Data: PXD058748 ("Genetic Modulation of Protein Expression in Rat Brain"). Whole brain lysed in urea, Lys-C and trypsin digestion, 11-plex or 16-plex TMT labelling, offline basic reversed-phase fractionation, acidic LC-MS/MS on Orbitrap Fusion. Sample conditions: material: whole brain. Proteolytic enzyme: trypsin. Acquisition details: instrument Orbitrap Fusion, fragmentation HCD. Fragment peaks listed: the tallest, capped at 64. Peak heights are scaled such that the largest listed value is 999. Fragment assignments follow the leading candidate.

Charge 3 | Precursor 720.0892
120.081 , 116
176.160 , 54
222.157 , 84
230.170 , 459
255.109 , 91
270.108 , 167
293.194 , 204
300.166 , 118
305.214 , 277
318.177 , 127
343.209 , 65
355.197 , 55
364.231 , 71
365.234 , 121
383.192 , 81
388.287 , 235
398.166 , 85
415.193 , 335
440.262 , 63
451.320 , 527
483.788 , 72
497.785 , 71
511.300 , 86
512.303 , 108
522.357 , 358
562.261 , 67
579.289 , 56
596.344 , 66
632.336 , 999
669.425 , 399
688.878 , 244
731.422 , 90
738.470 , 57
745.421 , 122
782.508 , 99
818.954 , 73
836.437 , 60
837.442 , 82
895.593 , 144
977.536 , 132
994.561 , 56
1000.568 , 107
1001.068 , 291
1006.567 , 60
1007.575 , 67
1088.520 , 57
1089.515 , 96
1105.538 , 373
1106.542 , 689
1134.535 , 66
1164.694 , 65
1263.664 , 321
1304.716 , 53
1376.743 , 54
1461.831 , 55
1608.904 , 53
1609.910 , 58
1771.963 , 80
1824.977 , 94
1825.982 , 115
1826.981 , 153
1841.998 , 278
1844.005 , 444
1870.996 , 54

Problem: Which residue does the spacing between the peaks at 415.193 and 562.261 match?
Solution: Between the peaks lies a gap of 147.068, matching phenylalanine (F), for which the residue mass is 147.068.

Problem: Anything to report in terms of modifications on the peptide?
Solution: Yes, the peptide bears acetylation on the N-terminus, a TMTpro tag on K5 and a TMTpro tag on K13.

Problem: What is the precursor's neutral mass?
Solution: In daltons, 2157.246, from (m/z − 1.00728) × 3.

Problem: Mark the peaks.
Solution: 451.32 [y1 +K(tmtpro)], 522.36 [y2 +A], 669.43 [y3 +F], 782.51 [y4 +I], 895.59 [y5 +L], 1164.69 [y8 +PGD], 300.17 [b2 +(ac)-TR], 415.19 [b3 +D], 562.26 [b4 +F], 994.56 [b5 +K(tmtpro)], 497.79 [b5++], 1263.66 [b8 +PGD], 632.34 [b8++], 1376.74 [b9 +L], 688.88 [b9++], 745.42 [b10++ +I], 818.95 [b11++ +F], 398.17 [b3-NH3], 977.54 [b5-NH3], 270.11 [int PGD], 383.19 [int PGDL], 120.08 [imm. F], 305.21 [whole tag]

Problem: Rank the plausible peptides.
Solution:
1. (ac)-TRDFK(tmtpro)PGDLIFAK(tmtpro) | confident, 99%

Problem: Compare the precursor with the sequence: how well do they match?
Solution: The expected m/z is 720.0887, making the error +0.7 ppm.